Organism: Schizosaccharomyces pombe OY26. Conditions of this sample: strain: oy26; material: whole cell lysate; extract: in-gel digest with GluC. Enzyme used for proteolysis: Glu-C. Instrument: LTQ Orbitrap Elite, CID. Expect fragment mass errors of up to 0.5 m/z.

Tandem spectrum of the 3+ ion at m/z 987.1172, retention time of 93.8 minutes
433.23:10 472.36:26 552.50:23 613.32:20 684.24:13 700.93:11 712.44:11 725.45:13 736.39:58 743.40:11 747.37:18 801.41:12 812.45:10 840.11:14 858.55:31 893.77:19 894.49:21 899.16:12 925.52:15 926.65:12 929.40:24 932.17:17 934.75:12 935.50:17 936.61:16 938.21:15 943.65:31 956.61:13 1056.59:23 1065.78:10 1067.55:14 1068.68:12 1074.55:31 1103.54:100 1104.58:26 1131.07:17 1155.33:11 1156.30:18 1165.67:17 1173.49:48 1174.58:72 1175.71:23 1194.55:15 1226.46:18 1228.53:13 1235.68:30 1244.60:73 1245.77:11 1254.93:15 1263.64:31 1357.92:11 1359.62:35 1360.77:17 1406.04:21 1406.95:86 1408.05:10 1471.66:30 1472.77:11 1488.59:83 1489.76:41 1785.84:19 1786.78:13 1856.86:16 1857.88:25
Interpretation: IYYNFEDEVADEPAEAPASTSSTPKVE
Probability correct: 99%
Runners-up: n/a
Modifications: none
Elemental formula: C130H191N29O50
Bonds covered: 12 of 26
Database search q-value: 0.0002
Protein match: Fatty acid synthase subunit alpha (fas2, Q10289)
Residues: 89-115
Species: Schizosaccharomyces pombe
Precursor neutral mass: 2958.330 Da
Peak assignments: 472.36 y4; 747.37 y7; 935.50 y9; 1103.54 y11; 552.50 y11^2; 1174.58 y12; 1471.66 y15; 736.39 y15^2; 858.55 y17^2; 943.65 y19^2; 1065.78 y21^2; 1074.55 b8; 1173.49 b9; 1359.62 b11; 1488.59 b12; 1785.84 b15; 1856.86 b16; 929.40 b16^2; 1406.95 b26^2; 684.24 b5-17; 812.45 b6-18; 1226.46 b10-18; 1235.68 b23-18^2; 893.77 y18^2 or b15^2; 1056.59 b19^2 or y21-18^2; 1244.60 b10 or b23^2; 1104.58 y11+i; 1175.71 y12+i; 1360.77 b11+i; 1472.77 y15+i; 1489.76 b12+i